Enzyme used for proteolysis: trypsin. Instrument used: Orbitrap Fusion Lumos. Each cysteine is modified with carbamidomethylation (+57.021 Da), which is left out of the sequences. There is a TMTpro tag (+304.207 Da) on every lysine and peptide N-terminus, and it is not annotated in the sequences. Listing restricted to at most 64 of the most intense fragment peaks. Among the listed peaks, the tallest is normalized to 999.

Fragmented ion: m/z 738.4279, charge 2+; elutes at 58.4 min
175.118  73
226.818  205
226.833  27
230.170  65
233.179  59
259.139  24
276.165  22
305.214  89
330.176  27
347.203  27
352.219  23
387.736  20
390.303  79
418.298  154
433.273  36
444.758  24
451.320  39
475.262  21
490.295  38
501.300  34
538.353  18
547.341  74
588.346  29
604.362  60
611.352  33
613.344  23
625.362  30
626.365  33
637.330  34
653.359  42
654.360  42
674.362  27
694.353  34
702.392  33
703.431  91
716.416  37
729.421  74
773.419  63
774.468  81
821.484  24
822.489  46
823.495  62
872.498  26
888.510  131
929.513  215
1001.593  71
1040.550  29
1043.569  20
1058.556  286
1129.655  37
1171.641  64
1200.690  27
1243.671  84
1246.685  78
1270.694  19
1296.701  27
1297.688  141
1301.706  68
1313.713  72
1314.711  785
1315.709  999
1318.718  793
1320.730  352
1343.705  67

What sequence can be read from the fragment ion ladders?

Precursor at m/z 738.4279 and 2+, hence neutral mass 1474.841 Da.

The y ladder begins at 19.018 (water plus a proton) and is read from the C-terminus:
y1 175.118: +156.100 = R
y2 276.165: +101.047 = T
y3 347.203: +71.038 = A
y4 475.262: +128.059 = Q
y5 588.346: +113.084 = L/I
y6 702.392: +114.046 = N
y7 773.419: +71.027 = A
y8 872.498: +99.079 = V
y9 929.513: +57.015 = G
y10 1058.556: +129.043 = E
Intact peptide (MH+) less the final y ion: 417.29 = L/I with the terminal +304.21

b ions in order from the N-terminus, measured from a proton (1.007):
b1 418.298: +417.291 = L/I with the terminal +304.21
b2 547.341: +129.043 = E
b3 604.362: +57.021 = G
b4 703.431: +99.069 = V
b5 774.468: +71.037 = A
b6 888.510: +114.042 = N
b7 1001.593: +113.083 = L/I
b8 1129.655: +128.062 = Q
b9 1200.690: +71.035 = A
End of the b ladder to MH+ - H2O: 257.15 = a gap consistent with R + T

So the match is IEGVANLQATR, and its mass works out to 1474.843 Da. The mass differences alone cannot distinguish L from I.

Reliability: 0.99
Fragment assignments: y10 = 1058.556, y9 = 929.513, b1 = 418.298, b6 = 888.510, b4 = 703.431, whole tag = 305.214, b5 = 774.468, a1 = 390.303, b2 = 547.341, parent-H2O++ = 729.421, y1 = 175.118, b7 = 1001.593, y7 = 773.419, b3 = 604.362, b8 = 1129.655, y6 = 702.392, y5 = 588.346, y10-H2O = 1040.550, y3-NH3 = 330.176, y3 = 347.203, b9 = 1200.690, y8 = 872.498, y2-NH3 = 259.139, y2 = 276.165, y4 = 475.262